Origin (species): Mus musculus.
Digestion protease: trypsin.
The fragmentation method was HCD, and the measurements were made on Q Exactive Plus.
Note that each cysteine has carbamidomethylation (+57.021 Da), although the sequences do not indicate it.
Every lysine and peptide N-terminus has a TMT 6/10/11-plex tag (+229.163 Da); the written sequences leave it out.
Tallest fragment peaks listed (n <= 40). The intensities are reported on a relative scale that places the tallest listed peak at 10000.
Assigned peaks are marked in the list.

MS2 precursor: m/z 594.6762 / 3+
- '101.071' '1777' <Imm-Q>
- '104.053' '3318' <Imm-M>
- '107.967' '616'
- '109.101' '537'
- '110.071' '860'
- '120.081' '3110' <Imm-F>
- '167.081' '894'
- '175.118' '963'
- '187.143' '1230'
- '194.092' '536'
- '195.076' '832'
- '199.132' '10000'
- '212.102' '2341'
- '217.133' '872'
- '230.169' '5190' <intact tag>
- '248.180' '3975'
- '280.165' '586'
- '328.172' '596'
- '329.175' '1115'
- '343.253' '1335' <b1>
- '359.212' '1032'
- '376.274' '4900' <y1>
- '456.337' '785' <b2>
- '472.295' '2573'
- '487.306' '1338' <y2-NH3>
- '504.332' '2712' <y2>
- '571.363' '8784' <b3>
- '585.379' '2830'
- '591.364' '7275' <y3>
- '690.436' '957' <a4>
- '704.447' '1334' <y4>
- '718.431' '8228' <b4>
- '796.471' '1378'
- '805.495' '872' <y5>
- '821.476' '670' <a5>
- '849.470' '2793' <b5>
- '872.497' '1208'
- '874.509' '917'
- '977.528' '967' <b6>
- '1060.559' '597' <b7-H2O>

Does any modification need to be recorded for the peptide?
No modification to report.

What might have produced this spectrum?
LLDFMQTLSQK
How sure: near certain
Other candidates: nothing close

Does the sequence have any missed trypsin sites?
Missed sites: 0.